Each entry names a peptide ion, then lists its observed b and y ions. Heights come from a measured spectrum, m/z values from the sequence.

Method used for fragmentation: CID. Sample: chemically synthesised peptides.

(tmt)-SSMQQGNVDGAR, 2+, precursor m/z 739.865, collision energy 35
303.178 68 y3
317.202 9 b1
344.672 4 y7(2+)
404.234 9 b2
418.204 4 y4
517.273 9 y5
535.275 9 b3
581.767 4 y11(2+)
631.316 5 y6
663.333 16 b4
688.337 7 y7
791.392 21 b5
816.396 4 y8
848.413 5 b6
944.454 5 y9
962.456 14 b7
1061.525 9 b8
1075.495 5 y10
1162.527 7 y11
1176.552 100 b9
1233.573 4 b10
1304.610 9 b11

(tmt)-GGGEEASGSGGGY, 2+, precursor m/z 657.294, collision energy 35
239.103 12 y2
287.192 3 b1
296.124 7 y3
344.213 3 b2
353.146 24 y4
401.235 3 b3
440.178 12 y5
497.199 38 y6
530.277 25 b4
584.231 67 y7
730.357 100 b6
784.311 11 y9
817.389 61 b7
874.410 21 b8
913.353 4 y10
961.442 64 b9
970.375 3 y11
1018.464 26 b10
1027.396 3 y12
1075.485 14 b11
1132.507 12 b12

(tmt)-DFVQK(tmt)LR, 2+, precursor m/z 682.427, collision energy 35
288.203 2 y2
345.197 14 b1
436.798 1 y5(2+)
492.266 7 b2
510.332 100 y6(2+)
538.829 9 b5(2+)
591.334 8 b3
595.371 15 b6(2+)
645.461 4 y3
719.393 4 b4
773.519 7 y4
872.588 6 y5
1019.656 18 y6
1076.651 5 b5
1189.734 11 b6

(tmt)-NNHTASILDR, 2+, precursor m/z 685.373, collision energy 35
290.146 3 y2
344.213 18 b1
384.204 6 b5(2+)
403.230 8 y3
427.720 22 b6(2+)
458.256 18 b2
484.262 6 b7(2+)
513.770 4 y9(2+)
516.314 6 y4
540.804 5 b8(2+)
595.315 24 b3
598.317 37 b9(2+)
603.346 11 y5
674.383 20 y6
696.363 7 b4
767.400 12 b5
775.431 22 y7
854.432 11 b6
912.490 28 y8
967.516 17 b7
1026.533 17 y9
1080.600 11 b8
1195.627 100 b9

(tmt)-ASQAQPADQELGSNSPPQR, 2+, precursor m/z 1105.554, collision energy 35
388.239 6 b2
400.230 1 y3
497.283 19 y4
516.298 23 b3
584.315 6 y5
587.335 26 b4
698.358 6 y6
699.834 2 y13(2+)
715.394 83 b5
748.360 1 y14(2+)
785.390 6 y7
812.446 3 b6
842.411 19 y8
883.484 7 b7
955.496 24 y9
998.510 100 b8
1084.538 7 y10
1126.569 5 b9
1212.597 94 y11
1255.612 15 b10
1327.624 13 y12
1368.696 11 b11
1398.661 4 y13
1425.717 4 b12
1495.714 98 y14
1512.749 3 b13
1623.772 6 y15
1626.792 6 b14
1694.809 10 y16
1713.824 12 b15
1822.868 2 y17
1909.900 6 y18

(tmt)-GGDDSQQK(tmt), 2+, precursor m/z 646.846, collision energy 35
287.192 3 b1
344.213 2 b2
376.276 17 y1
459.240 59 b3
504.334 11 y2
574.267 98 b4
632.393 6 y3
661.299 5 b5
719.425 100 y4
789.358 11 b6
834.452 55 y5
917.416 17 b7
949.479 2 y6
1006.500 4 y7

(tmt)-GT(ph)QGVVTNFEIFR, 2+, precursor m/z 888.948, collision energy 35
287.192 2 b1
322.187 4 y2
435.271 15 y3
463.740 1 y7(2+)
468.206 17 b2
513.274 1 y8(2+)
564.314 5 y4
596.264 3 b3
653.286 8 b4
655.349 11 y11(2+)
711.382 10 y5
745.856 1 y12(2+)
752.354 35 b5
825.425 27 y6
851.423 26 b6
926.473 33 y7
952.470 1 b7
1025.542 49 y8
1066.513 5 b8
1124.610 9 y9
1181.631 34 y10
1213.582 3 b9
1309.690 100 y11
1342.624 13 b10
1455.708 5 b11
1490.704 1 y12
1602.777 7 b12

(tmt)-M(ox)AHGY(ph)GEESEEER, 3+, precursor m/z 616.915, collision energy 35
175.119 5 y1
217.106 1 y3(2+)
293.154 20 b3(2+)
304.162 73 y2
321.665 18 b4(2+)
377.206 7 b1
389.664 4 y6(2+)
433.204 25 y3
443.180 57 b5(2+)
448.243 15 b2
454.186 1 y7(2+)
471.691 21 b6(2+)
482.696 2 y8(2+)
536.212 42 b7(2+)
562.247 20 y4
585.302 100 b3
600.733 56 b8(2+)
604.211 5 y9(2+)
632.722 48 y10(2+)
642.323 4 b4
644.249 10 b9(2+)
649.279 77 y5
701.251 17 y11(2+)
708.771 26 b10(2+)
736.770 4 y12(2+)
773.292 82 b11(2+)
778.321 62 y6
837.813 29 b12(2+)
885.353 3 b5
907.364 14 y7
942.374 2 b6
964.385 71 y8
1071.417 3 b7
1200.459 2 b8
1207.415 11 y9
1264.437 17 y10

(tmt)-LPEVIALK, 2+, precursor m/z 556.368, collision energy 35
260.197 17 y2
331.234 20 y3
343.254 29 b1
444.318 6 y4
543.386 16 y5
569.350 24 b3
668.418 77 b4
769.482 23 y7
781.502 44 b5
852.539 100 b6
965.623 51 b7

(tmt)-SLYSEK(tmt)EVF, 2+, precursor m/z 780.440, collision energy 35
317.202 12 b1
430.286 14 b2
565.800 5 y7(2+)
583.845 28 b6(2+)
593.350 18 b3
648.366 100 b7(2+)
680.382 8 b4
697.900 71 b8(2+)
751.455 21 y4
809.424 18 b5
880.498 6 y5
967.530 21 y6
1130.593 19 y7
1166.682 2 b6
1243.677 10 y8

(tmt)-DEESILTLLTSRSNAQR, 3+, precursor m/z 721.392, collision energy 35
345.197 16 b1
374.215 4 y3
409.715 2 y7(2+)
460.239 4 y8(2+)
474.240 16 b2
488.258 5 y4
516.781 2 y9(2+)
573.323 7 y10(2+)
575.290 31 y5
603.282 24 b3
623.847 5 y11(2+)
680.389 9 y12(2+)
690.314 45 b4
736.931 7 y13(2+)
780.447 47 y14(2+)
794.443 25 b12(2+)
803.398 75 b5
818.423 4 y7
837.959 7 b13(2+)
844.968 53 y15(2+)
894.981 25 b14(2+)
909.489 98 y16(2+)
916.482 40 b6
919.470 2 y8
930.499 35 b15(2+)
994.529 100 b16(2+)
1017.530 33 b7
1032.554 2 y9
1130.614 11 b8
1243.698 5 b9
1246.686 2 y11
1344.746 4 b10

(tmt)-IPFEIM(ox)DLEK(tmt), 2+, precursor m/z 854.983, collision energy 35
343.254 45 b1
376.276 40 y1
440.307 1 b2
440.736 1 y5(2+)
497.278 4 y6(2+)
505.318 8 y2
561.799 3 y7(2+)
587.375 6 b3
618.402 100 y3
683.860 60 y9(2+)
716.418 17 b4
733.429 24 y4
829.502 11 b5
880.465 8 y5
976.538 6 b6
993.549 13 y6
1091.564 41 b7
1122.591 6 y7
1204.649 9 b8
1269.660 4 y8
1333.691 13 b9
1366.713 77 y9

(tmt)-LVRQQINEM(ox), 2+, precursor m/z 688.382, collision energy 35
295.096 2 y2
343.254 8 b1
363.745 2 b4(2+)
409.139 5 y3
427.774 6 b5(2+)
442.323 7 b2
484.316 8 b6(2+)
522.223 4 y4
541.338 28 b7(2+)
598.424 11 b3
605.859 100 b8(2+)
650.281 4 y5
726.482 4 b4
778.340 1 y6
854.541 7 b5
934.441 8 y7
967.625 17 b6
1033.510 10 y8
1081.668 10 b7
1210.711 7 b8

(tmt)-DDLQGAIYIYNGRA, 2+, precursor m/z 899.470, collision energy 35
303.178 2 y3
345.197 27 b1
417.220 4 y4
460.224 100 b2
573.308 25 b3
580.284 22 y5
693.368 18 y6
701.367 39 b4
727.375 2 y13(2+)
758.388 27 b5
829.425 65 b6
854.946 34 b13(2+)
856.431 54 y7
942.509 61 b7
969.515 27 y8
1040.552 16 y9
1097.574 64 y10
1105.573 51 b8
1218.657 37 b9
1225.632 35 y11
1338.716 81 y12
1381.720 10 b10
1453.743 27 y13
1495.763 6 b11
1552.785 3 b12